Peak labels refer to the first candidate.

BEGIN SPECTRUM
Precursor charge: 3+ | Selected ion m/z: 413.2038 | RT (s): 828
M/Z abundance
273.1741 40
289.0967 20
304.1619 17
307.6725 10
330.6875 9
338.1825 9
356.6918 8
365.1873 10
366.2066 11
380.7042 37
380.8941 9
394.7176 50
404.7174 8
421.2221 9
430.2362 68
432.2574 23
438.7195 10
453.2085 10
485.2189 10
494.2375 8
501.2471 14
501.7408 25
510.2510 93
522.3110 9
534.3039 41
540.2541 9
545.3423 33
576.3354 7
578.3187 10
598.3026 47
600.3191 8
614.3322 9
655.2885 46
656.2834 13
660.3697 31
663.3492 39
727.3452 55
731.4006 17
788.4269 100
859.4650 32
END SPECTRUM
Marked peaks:
| m/z | ion |
|---|---|
| 304.1619 | y2+ |
| 432.2574 | y3+ |
| 545.3423 | y4+ |
| 273.1741 | y4++ |
| 660.3697 | y5+ |
| 330.6875 | y5++ |
| 731.4006 | y6+ |
| 366.2066 | y6++ |
| 788.4269 | y7+ |
| 394.7176 | y7++ |
| 859.4650 | y8+ |
| 430.2362 | y8++ |
| 510.2510 | y9++ |
| 501.2471 | y9-H2O++ |
| 501.7408 | y9-NH3++ |
| 289.0967 | internal-C[+57.0215]AG |
ID: AFC[+57.0215]AGADLKER (confident, 99%)
Elemental formula: C52H84N16O17S; Monoisotopic mass: 1236.5921 Da; Bond coverage: 8 of 10; Observed mass: 1236.590 Da; Residues whose order the peaks leave open: A1-F2, E10-R11

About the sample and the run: The sample under study is from Myxococcus xanthus DK 1622. Conditions of this sample: strain: DK1622 background; material: cells. The protein sample was treated with trypsin for digestion. Instrument: Orbitrap Exploris 480; fragmentation: HCD.